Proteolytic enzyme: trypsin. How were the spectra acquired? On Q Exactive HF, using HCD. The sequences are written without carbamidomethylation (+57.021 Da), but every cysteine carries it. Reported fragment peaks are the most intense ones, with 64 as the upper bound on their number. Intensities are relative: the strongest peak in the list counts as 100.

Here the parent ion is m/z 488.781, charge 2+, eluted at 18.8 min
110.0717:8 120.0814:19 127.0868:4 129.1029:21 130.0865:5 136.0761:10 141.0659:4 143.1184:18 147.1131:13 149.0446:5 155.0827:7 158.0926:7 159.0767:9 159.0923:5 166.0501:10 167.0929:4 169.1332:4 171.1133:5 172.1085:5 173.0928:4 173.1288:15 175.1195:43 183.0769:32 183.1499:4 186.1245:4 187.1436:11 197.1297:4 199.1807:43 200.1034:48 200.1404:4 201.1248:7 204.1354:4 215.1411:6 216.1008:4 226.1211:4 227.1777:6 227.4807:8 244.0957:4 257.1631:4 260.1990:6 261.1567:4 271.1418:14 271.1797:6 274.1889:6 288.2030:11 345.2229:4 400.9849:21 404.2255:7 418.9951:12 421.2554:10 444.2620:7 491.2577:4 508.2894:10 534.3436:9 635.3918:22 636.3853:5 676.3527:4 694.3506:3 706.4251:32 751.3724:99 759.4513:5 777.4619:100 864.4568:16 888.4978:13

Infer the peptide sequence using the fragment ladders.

Precursor (2+) at m/z 488.781: neutral mass 975.547 Da.

y series, C-terminal residue first, counted from water plus a proton (19.018):
y1 175.1195: +156.1017 = R
y2 274.1889: +99.0694 = V
y3 421.2554: +147.0665 = F
y4 534.3436: +113.0882 = L/I
y5 635.3918: +101.0482 = T
y6 706.4251: +71.0333 = A
y7 777.4619: +71.0368 = A
Spacing between the final y ion and MH+: 199.09 = a gap that may be A + Q (this step gives no order)

Start at 1.007 (a proton) and follow the b series from the N-terminus:
b2 200.1034: +199.0961 = a gap that may be A + Q (this step gives no order)
b3 271.1418: +71.0384 = A

That gives <gap 199.0961>AATLFVR; these steps do not settle the rest. I and L are not distinguished.

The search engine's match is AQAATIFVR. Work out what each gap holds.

199.0961: AQ, 199.096 by calculation
Peptide mass: 975.550 Da (calculated).

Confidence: near certain
Fragment ions:
y1 +R 175.1195
y2 +V 274.1889
y3 +F 421.2554
y4 +I 534.3436
y5 +T 635.3918
y6 +A 706.4251
y7 +A 777.4619
b2 +AQ 200.1034
b3 +A 271.1418
y1-NH3 158.0926
y2-NH3 257.1631
y3-NH3 404.2255
y7-H2O 759.4513
y8-NH3 888.4978
y8-H2O^2+ 444.2620
b2-NH3 183.0769
a2 172.1085
internal AT-H2O 155.0827
internal AT 173.0928
internal TI-CO 187.1436
internal TI-H2O 197.1297
internal TI 215.1411
F immonium 120.0814